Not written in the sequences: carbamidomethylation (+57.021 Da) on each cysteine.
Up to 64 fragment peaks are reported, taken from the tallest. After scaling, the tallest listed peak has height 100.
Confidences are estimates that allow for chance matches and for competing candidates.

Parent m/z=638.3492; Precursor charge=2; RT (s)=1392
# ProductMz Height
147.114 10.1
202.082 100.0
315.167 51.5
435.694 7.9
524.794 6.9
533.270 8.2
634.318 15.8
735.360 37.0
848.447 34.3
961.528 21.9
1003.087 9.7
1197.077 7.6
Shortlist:
#1 SNIIITTSNNAK (prob. 99%)
Modified residues: none; Molecular formula: C53H94N16O20; Error: +0.6 ppm; Explained intensity: 90%; Observed mass: 1274.684 Da; Order not shown by the fragments: S1-N2, S8-A11
Peak annotations:
- 147.114: y1
- 202.082: b2
- 315.167: b3
- 533.270: y5
- 634.318: y6
- 735.360: y7
- 848.447: y8
- 961.528: y9

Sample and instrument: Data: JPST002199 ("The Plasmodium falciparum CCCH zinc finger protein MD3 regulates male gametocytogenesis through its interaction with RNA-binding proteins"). Enzymatic digestion was performed using trypsin. Precursor fragmentation: HCD.